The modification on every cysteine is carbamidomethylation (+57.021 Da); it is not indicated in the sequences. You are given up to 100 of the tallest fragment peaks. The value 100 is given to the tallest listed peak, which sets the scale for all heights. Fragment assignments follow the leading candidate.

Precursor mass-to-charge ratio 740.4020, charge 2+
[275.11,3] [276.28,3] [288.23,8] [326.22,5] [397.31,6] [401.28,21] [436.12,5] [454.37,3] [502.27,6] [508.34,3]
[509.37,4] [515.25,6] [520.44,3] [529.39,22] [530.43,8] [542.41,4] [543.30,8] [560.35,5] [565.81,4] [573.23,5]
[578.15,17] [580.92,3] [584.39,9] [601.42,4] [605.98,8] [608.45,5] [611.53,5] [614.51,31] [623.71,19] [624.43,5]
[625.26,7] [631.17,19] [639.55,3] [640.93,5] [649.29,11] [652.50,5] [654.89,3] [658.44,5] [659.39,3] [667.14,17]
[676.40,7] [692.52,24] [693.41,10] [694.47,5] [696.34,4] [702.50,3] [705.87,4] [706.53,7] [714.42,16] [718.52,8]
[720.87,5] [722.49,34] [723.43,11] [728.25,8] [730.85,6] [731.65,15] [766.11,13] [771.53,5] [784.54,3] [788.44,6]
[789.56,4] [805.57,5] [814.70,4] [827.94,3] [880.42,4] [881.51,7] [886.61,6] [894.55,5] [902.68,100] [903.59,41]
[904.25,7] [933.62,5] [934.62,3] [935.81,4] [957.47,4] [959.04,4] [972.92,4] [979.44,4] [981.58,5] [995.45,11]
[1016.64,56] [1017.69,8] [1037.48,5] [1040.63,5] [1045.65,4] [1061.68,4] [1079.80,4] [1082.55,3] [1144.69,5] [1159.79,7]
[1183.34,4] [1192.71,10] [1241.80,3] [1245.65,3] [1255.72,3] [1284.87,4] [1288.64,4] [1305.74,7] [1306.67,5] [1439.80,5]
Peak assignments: {"y2 +IR": 288.23, "y3 +L": 401.28, "y4 +Q": 529.39, "y5 +Y": 692.52, "y6 +L": 805.57, "y7 +P": 902.68, "y8 +N": 1016.64, "y9 +Q": 1144.69, "y10 +T": 1245.65, "y10^2": 623.71, "y11^2 +S": 667.14, "b5": 578.15, "b10": 1192.71, "b11 +I": 1305.74, "y10-H2O^2": 614.51, "b5-H2O": 560.35, "b8-H2O": 933.62, "b9-H2O": 1061.68, "b11-NH3": 1288.64, "precursor-H2O^2": 731.65, "y4 isotope": 530.43, "y5 isotope": 693.41, "y7 isotope": 903.59, "y8 isotope": 1017.69, "b11 isotope": 1306.67}
Leading candidate: FSTQNPLYQLIR
Confidence: high
Theoretical neutral mass: 1478.7882 Da | Bond coverage: 11 of 11 | Precursor neutral mass: 1478.789 Da

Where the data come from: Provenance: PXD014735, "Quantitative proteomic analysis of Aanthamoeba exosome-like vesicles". Sample origin: Acanthamoeba castellanii. Conditions of this sample: strain: ATCC 30010; material: extracellular vesicles from culture supernatant; medium: PYG medium (proteose peptone yeast extract glucose); extract: exosome-like vesicle protein, trypsin digest, desalted. The protease used was trypsin. These are CID spectra acquired on LTQ Orbitrap. MS2 resolution: low (0.5 m/z tolerance).